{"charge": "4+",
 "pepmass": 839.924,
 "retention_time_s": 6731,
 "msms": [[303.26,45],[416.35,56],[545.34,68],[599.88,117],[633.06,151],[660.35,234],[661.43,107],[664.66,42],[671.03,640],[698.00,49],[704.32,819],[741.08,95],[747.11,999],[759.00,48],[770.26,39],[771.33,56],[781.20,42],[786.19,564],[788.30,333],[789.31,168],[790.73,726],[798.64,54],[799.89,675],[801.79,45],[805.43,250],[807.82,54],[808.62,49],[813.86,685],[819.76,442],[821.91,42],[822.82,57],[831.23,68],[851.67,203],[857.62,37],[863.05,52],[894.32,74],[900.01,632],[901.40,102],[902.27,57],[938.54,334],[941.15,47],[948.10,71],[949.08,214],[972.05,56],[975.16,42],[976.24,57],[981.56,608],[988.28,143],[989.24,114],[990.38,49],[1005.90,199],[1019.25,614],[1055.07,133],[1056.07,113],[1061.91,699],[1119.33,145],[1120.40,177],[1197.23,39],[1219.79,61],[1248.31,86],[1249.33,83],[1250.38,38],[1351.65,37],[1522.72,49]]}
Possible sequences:
- [+229.1629]-LHSSK[+229.1629]GEEEDPEVNVEMSLQDEIQR (99%)
Mods: a TMT 6/10/11-plex tag on the N-terminus and a TMT 6/10/11-plex tag on K5; Elemental formula: C135[13C]8H232N36[15N]2O52S; Monoisotopic mass: 3355.6608 Da; Intensity explained: 38%; Bonds covered: 9 of 24; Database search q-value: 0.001; From protein: WD repeat-containing protein 3 (WDR3, Q9UNX4); Order not shown by the fragments: L1-D10, P11-N14, E22-R25
Interpreted peaks:
mz,ion
545.34,y4+
660.35,y5+
661.43,y5+ iso1
671.03,b14+++
770.26,y6-H2O+
771.33,y6-NH3+
786.19,b10++
788.30,y6+
789.31,y6+ iso1
790.73,b17+++
819.76,b18+++
900.01,b20+++
901.40,y7+
902.27,y7+ iso1
988.28,y8+
989.24,y8+ iso1
1005.90,b14++
1055.07,b15++
1119.33,y9+
1248.31,y10+
1249.33,y10+ iso1

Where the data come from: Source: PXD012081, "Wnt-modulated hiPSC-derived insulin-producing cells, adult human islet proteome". Biological source: Homo sapiens. Experimental condition: run type: fraction series; material: hiPSC-derived pancreatic endocrine cells and adult pancreatic islets (mixed in TMT pool); extract: basic pH reversed-phase peptide fraction. Proteins were subjected to digestion with trypsin. Which instrument and fragmentation? Orbitrap Fusion and CID. Fragments were measured at unit resolution, so match them within 0.5 m/z.